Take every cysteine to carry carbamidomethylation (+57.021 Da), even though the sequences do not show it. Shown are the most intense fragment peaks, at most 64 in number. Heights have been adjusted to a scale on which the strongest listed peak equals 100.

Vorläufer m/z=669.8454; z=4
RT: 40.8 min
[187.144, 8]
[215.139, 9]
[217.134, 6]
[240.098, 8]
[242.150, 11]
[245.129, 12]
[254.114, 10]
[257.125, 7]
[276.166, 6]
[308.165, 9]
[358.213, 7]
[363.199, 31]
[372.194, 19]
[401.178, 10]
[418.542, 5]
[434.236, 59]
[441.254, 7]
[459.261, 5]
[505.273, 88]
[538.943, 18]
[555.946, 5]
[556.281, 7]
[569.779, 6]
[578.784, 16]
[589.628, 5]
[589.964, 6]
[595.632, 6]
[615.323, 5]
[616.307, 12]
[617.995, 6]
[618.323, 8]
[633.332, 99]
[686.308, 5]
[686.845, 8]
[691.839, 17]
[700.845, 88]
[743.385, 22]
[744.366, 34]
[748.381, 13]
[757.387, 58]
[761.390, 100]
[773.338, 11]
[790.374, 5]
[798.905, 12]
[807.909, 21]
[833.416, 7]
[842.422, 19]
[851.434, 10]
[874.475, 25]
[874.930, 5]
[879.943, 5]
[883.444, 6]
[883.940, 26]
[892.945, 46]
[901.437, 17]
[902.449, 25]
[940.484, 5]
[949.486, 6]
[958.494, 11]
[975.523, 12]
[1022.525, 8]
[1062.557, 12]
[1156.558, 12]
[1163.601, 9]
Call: EDRPTSSKPSAPFITSTLQQAASTR (very high)
Mods: none; Molecular formula: C113H186N34O41; Calculated mass: 2675.3515 Da; Error: +0.4 ppm; Matched intensity: 86%; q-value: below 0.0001; Protein: DNA topoisomerase 1 (topA, A0A6L9JNB5); Location: 272-296; Precursor neutral mass: 2675.352 Da; Residues whose order the peaks leave open: E1-R3, P4-S6, P9-A11, T24-R25
Annotated peaks:
187.144 internal-IT-CO
215.139 internal-IT
217.134 internal-PF-CO
242.150 internal-LQ
245.129 internal-PF
257.125 internal-QQ
276.166 y2
308.165 y6-H2O²⁺
358.213 internal-PFI
363.199 y3
372.194 y7-H2O²⁺
401.178 b3
418.542 b12³⁺
434.236 y4
459.261 internal-PFIT
505.273 y5
538.943 b15³⁺
569.779 b11-H2O²⁺
578.784 b11²⁺
615.323 y6-H2O
616.307 y6-NH3
633.332 y6
686.308 b6
691.839 b13-H2O²⁺
700.845 b13²⁺
743.385 y7-H2O
744.366 y7-NH3
748.381 b21³⁺
757.387 b14²⁺
761.390 y7
773.338 b7
798.905 b15-H2O²⁺
807.909 b15²⁺
842.422 b16-H2O²⁺
851.434 b16²⁺
874.475 y8
892.945 b17-H2O²⁺
901.437 b8
949.486 b18-H2O²⁺
958.494 b18²⁺
975.523 y9
1022.525 b19²⁺
1062.557 y10
1156.558 b11
1163.601 y11

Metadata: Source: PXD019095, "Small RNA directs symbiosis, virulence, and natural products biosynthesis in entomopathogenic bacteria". Sample source (organism): Photorhabdus laumondii. Proteolytic enzyme: trypsin. What were the spectra measured on? Q Exactive.